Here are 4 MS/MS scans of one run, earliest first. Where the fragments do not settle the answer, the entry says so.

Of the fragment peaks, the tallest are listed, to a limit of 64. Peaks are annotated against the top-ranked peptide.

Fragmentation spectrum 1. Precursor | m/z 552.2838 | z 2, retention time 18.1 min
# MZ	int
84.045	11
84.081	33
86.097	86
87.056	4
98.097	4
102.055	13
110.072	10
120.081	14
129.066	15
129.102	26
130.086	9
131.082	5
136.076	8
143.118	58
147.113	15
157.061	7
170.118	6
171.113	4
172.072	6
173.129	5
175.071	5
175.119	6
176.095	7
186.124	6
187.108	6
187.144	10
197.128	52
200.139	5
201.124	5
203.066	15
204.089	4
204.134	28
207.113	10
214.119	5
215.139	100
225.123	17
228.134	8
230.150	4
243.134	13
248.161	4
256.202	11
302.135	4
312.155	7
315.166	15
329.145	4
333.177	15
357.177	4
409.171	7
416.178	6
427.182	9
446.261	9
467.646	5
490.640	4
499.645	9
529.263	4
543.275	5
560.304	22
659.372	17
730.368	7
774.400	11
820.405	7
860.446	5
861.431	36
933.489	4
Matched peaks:
y_1: 147.113
y_2: 204.134
y_3: 333.177
y_4: 446.261
y_5: 560.304
y_6: 659.372
y_7: 774.400
y_8: 861.431
b_2: 243.134
y_1-H2O: 129.102
y_1-NH3: 130.086
y_2-H2O: 186.124
y_2-NH3: 187.108
y_3-H2O: 315.166
b_2-H2O: 225.123
b_3-H2O: 312.155
b_4-H2O: 427.182
a_1: 102.055
a_2: 215.139
p-H2O++: 543.275
internal IS-CO: 173.129
internal SD-CO: 175.071
internal NL-CO: 200.139
internal IS: 201.124
internal SD: 203.066
internal VN: 214.119
internal NL: 228.134
internal SDV: 302.135
internal DVN: 329.145
internal NLE: 357.177
internal SDVN: 416.178
E-H2O immonium: 84.045
K-NH3 immonium: 84.081
L/I immonium: 86.097
N immonium: 87.056
Candidate: EISDVNLEGK [very high]
Source protein: Thioredoxin reductase (Cthe_1946, A3DGT5)
Residues: 201-210

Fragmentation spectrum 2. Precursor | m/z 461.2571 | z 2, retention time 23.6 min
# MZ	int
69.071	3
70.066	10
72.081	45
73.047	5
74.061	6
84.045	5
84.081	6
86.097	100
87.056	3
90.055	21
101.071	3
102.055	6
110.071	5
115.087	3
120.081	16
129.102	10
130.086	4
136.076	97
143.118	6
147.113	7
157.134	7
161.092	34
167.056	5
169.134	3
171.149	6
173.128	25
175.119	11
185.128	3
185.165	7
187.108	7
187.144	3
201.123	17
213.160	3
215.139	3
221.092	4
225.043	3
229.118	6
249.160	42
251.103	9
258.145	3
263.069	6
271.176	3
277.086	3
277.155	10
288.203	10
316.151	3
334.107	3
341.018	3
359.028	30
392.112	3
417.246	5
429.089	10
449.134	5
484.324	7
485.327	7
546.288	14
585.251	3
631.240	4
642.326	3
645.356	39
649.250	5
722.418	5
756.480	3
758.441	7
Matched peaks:
y_1: 175.119
y_2: 288.203
y_3: 417.246
y_4: 546.288
y_5: 645.356
y_6: 758.441
b_2: 277.155
y_2-NH3: 271.176
a_2: 249.160
internal LV-CO: 185.165
internal VE-CO: 201.123
internal LV: 213.160
internal VE: 229.118
V immonium: 72.081
E-H2O immonium: 84.045
L/I immonium: 86.097
E immonium: 102.055
Y immonium: 136.076
Candidate: YLVEELR [high]

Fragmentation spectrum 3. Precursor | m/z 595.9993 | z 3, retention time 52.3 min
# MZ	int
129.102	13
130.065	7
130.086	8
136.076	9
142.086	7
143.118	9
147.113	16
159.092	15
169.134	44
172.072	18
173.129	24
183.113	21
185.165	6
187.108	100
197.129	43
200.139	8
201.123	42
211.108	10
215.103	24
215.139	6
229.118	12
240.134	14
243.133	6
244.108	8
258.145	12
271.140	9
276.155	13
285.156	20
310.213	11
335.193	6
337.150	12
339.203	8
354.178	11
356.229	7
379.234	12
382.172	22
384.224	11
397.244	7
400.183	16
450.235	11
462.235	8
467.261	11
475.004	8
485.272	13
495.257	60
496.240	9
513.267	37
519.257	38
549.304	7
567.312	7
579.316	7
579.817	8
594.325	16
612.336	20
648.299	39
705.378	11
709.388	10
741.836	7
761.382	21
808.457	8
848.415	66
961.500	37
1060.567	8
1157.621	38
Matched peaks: no assignments
Candidate: unidentified

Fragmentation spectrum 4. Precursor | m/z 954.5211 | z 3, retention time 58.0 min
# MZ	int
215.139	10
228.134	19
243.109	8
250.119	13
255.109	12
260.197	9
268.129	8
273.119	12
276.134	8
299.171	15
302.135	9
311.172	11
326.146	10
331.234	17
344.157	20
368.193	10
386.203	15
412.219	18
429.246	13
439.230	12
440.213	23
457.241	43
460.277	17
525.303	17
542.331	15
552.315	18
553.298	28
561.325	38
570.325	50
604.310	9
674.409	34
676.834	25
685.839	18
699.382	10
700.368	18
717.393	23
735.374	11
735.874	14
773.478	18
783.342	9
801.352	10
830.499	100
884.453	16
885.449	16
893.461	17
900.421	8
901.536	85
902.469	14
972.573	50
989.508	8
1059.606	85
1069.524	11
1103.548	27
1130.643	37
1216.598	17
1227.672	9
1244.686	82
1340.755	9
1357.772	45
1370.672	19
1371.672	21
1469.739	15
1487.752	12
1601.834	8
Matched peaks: no assignments
Candidate: unassigned

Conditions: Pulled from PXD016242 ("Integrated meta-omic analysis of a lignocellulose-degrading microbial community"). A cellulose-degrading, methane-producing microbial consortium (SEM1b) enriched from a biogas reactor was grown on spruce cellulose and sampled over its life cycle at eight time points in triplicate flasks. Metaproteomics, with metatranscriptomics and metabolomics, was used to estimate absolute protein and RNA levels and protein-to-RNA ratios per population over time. Experimental condition: organism: SEM1b microbial consortium (Ruminiclostridium thermocellum, Coprothermobacter proteolyticus, Methanothermobacter thermautotrophicus and others); material: cells from culture; medium: spruce cellulose medium; time: 38 h. The peptides come from proteins digested with trypsin. Acquired on Q Exactive with HCD.